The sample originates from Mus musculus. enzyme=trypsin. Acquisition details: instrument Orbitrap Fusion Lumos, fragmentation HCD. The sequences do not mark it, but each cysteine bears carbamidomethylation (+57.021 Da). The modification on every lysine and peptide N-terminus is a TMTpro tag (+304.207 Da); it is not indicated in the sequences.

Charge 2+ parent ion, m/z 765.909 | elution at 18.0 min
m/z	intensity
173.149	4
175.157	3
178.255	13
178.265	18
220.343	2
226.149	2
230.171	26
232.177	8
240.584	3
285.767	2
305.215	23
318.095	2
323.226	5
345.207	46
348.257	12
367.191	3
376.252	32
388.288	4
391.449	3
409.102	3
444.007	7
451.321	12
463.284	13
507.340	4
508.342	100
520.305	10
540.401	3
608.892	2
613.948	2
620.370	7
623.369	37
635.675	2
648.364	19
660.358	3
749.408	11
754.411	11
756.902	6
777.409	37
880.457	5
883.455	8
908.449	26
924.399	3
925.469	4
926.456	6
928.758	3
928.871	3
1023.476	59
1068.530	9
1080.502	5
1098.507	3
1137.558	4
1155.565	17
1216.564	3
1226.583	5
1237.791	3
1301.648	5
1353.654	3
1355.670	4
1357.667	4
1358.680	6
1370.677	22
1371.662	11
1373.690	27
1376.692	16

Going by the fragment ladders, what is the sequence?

With a charge of 2+, the precursor at m/z 765.909 amounts to 1529.803 Da as a neutral molecule.

y ladder, starting at 19.018 for water plus a proton, read from the C-terminus:
y1 451.321: +432.303 = K(+304.21)
y2 508.342: +57.021 = G
y3 623.369: +115.027 = a mass that would fit D
y4 754.411: +131.042 = M
y5 883.455: +129.044 = E
y7 1068.530: +185.075 = a gap that fits A + N, or G + Q (order open)
y8 1155.565: +87.035 = S
Subtracting the last y ion from MH+: 375.25 = A with the terminal +304.21

b-ion ladder, read starting at the N-terminus, from a single proton (1.007):
b1 376.252: +375.245 = A with the terminal +304.21
b2 463.284: +87.032 = S
b3 520.305: +57.021 = G
b4 648.364: +128.059 = Q
b5 777.409: +129.045 = E
b6 908.449: +131.040 = M
b7 1023.476: +115.027 = a mass that would fit D
b8 1080.502: +57.026 = G
Between the last b ion and the whole peptide (MH+ - H2O): 432.30 = K(+304.21)

Together the steps give ASGQEM<gap 115.027>GK, with each open stretch written as its mass.

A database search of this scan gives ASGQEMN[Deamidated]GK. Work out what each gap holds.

N[Deamidated] weighs 115.027, for the gap of 115.027.
Calculated mass 1529.800 Da; observed 1529.803 Da.

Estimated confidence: confident
Fragment annotation: 451.321 y1, 508.342 y2, 623.369 y3, 754.411 y4, 883.455 y5, 1068.530 y7, 1155.565 y8, 376.252 b1, 463.284 b2, 520.305 b3, 648.364 b4, 777.409 b5, 908.449 b6, 1023.476 b7, 1080.502 b8, 1137.558 y8-18, 348.257 a1, 620.370 a4, 749.408 a5, 880.457 a6, 756.902 prec-18^2, 305.215 intact tag